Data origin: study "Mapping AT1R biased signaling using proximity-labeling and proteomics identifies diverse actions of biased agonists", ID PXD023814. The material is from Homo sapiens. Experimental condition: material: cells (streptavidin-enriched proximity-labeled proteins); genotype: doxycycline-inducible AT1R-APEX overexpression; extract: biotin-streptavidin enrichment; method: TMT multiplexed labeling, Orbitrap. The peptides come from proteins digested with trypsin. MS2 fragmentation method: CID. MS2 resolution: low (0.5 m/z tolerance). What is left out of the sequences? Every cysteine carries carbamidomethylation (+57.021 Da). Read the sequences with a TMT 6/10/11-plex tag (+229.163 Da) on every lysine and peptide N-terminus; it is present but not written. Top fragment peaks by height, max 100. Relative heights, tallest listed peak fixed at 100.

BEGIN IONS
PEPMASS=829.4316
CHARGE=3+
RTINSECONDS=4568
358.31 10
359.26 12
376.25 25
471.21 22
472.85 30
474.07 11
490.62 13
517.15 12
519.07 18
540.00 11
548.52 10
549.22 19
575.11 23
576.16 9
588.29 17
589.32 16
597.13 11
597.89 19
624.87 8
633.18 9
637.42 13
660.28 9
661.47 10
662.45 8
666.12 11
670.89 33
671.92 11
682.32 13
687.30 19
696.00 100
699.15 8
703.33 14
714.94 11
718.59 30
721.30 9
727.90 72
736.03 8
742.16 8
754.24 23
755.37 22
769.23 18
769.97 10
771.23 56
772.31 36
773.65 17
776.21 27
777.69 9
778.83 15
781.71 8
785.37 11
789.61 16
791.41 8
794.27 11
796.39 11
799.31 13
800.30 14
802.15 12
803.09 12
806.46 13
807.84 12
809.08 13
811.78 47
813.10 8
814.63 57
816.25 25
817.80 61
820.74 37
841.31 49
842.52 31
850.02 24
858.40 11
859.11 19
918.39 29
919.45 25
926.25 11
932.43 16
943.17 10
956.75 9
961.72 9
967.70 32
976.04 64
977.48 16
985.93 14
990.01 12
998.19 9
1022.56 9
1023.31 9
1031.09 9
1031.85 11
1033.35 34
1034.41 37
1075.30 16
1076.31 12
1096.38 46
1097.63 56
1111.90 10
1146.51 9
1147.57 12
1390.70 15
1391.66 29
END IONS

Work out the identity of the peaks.
b2 = 471.21 | y4 = 474.07 | y5 = 575.11 | y5 isotope = 576.16 | b10++ = 597.13 | b11++ = 670.89 | y12++ = 696.00 | b5 or y7-NH3 = 754.24 | y7 = 771.23 | y7 isotope = 772.31 | b6 = 841.31 | y8 = 918.39 | y9 = 1033.35 | b9 = 1096.38 | y10 = 1146.51

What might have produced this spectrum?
{"QLPADSPGTPFLDFPVTDSPR": 0.99}

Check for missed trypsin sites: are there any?
No, none.

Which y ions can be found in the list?
y4, y5, y7, y8, y9, y10 and y12.

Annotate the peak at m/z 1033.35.
The peak at m/z 1033.35 is the ion y9, which here means the last 9 residues (DFPVTDSPR), charge 1+.

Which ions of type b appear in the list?
b2, b6, b9, b10 and b11.